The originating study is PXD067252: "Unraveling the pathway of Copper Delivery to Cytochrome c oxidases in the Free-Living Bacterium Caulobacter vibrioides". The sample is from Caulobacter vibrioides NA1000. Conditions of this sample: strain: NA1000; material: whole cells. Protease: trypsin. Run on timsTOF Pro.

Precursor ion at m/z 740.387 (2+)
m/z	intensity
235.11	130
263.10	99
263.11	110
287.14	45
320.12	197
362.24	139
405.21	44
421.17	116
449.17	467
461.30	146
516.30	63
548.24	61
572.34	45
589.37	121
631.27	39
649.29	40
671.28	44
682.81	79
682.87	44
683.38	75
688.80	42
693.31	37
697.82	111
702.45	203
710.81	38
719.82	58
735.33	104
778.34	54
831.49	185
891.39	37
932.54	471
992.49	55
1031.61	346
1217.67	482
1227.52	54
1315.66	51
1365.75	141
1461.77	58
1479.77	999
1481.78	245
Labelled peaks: y3 +SKK at 362.24, y4 +V at 461.30, y5 +Q at 589.37, y6 +L at 702.45, y7 +E at 831.49, y8 +T at 932.54, y9 +V at 1031.61, y9^2+ at 516.30, y11 +GE at 1217.67, y12^2+ +F at 682.87, b2 +DF at 263.10, b3 +G at 320.12, b4 +E at 449.17, b5 +V at 548.24, b6 +T at 649.29, b7 +E at 778.34, y5-NH3 at 572.34, b6-H2O at 631.27, b12-H2O at 1315.66, a2 at 235.11, a4 at 421.17, precursor at 1479.77
Peptide call: DFGEVTELQVSKK (very strong, 99%)
Calculated mass: 1478.7617 Da; Protein: Inositol-1-monophosphatase (suhB, Q9A3D5); Neutral mass: 1478.759 Da; Order not fixed by the main ion series: S11-K13